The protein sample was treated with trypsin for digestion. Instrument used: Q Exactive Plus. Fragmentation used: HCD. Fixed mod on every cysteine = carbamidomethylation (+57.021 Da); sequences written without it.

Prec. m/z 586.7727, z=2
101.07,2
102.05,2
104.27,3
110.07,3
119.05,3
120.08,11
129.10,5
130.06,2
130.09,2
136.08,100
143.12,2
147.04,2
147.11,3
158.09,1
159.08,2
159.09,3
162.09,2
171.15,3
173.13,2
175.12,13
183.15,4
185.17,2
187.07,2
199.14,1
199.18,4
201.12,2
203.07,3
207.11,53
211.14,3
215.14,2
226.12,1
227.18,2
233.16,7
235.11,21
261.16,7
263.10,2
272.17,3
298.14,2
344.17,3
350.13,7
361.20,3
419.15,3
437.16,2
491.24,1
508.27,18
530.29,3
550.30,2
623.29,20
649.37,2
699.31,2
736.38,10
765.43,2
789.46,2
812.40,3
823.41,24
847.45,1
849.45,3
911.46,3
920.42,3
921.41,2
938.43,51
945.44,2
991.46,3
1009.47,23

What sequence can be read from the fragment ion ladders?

Precursor neutral mass is 1171.531 Da (m/z 586.7727, charge state 2+).

The y ions, taken from the C-terminus, build up from water plus a proton (19.018):
y1 175.12: +156.10 = R
y2 361.20: +186.08 = W
y3 508.27: +147.07 = F
y4 623.29: +115.02 = D
y5 736.38: +113.09 = L/I
y6 823.41: +87.03 = S
y7 938.43: +115.02 = D
y8 1009.47: +71.04 = A
Subtracting the last y ion from MH+: 163.07 = Y

From a start of one proton (1.007), the b ions read from the N-terminal end:
b2 235.11: +234.10 = a gap that could be A + Y, or F + S, or H + P
b3 350.13: +115.02 = D
b4 437.16: +87.03 = S

YADSIDFWR, calculated mass 1171.530 Da, is the peptide that was matched. The mass differences alone cannot distinguish L from I.

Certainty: high, 99%
Peak annotations: 175.12 -> y1; 361.20 -> y2; 508.27 -> y3; 623.29 -> y4; 736.38 -> y5; 823.41 -> y6; 938.43 -> y7; 1009.47 -> y8; 235.11 -> b2; 350.13 -> b3; 437.16 -> b4; 158.09 -> y1-NH3; 344.17 -> y2-NH3; 491.24 -> y3-NH3; 920.42 -> y7-H2O; 921.41 -> y7-NH3; 991.46 -> y8-H2O; 419.15 -> b4-H2O; 207.11 -> a2; 159.08 -> int. AD-CO; 173.13 -> int. SI-CO; 187.07 -> int. AD; 201.12 -> int. SI; 203.07 -> int. DS; 120.08 -> Imm-F; 136.08 -> Imm-Y; 159.09 -> Imm-W